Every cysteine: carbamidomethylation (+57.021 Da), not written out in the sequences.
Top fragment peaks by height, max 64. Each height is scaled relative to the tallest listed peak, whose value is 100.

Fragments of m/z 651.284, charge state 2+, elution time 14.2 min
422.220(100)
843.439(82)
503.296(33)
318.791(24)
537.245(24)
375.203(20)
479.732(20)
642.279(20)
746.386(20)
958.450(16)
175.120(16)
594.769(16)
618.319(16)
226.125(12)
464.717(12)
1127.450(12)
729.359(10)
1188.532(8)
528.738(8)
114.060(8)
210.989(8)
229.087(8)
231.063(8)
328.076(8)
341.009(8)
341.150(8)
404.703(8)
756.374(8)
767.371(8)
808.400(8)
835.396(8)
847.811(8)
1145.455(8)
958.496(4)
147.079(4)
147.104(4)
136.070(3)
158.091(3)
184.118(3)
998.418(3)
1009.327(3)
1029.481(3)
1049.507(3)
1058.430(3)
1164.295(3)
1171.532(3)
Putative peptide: (ac)-ADDDPQDKAER - firm
Modified residues: acetylation on the N-terminus
Calculated mass: 1300.5531 Da
Share of listed intensity explained: 72%
Backbone bonds with an ion: 10 of 10
Protein match: Polcalcin Bet v like (CEY00_Acc00492, A0A2R6S170)
Location: 2-12
Observed mass: 1300.553 Da
Stretches of unproven order: none
Fragment assignments:
ion	m/z
y1	175.120
y3	375.203
y4	503.296
y5	618.319
y6	746.386
y7	843.439
y7++	422.220
y8	958.450
y8++	479.732
y9++	537.245
y10	1188.532
y10++	594.769
b2	229.087
b9	998.418
b10	1127.450
y1-NH3	158.091
y6-NH3	729.359
y9-NH3++	528.738
p-H2O++	642.279
internal-DD	231.063
internal-DPQ	341.150

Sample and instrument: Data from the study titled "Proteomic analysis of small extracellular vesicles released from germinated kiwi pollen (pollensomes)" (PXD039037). Organism: Actinidia chinensis. Extracellular vesicles (pollensomes) were isolated from the medium of kiwi pollen germinated in vitro and profiled by proteomics. The aim was to characterise the vesicle proteome and its markers such as ALIX homolog. The sample: material: extracellular vesicles from pollen; treatment: germinated pollen; medium: germination medium (10% sucrose, boric acid, calcium nitrate). The proteins were cleaved with trypsin. Instrument used: TripleTOF 6600.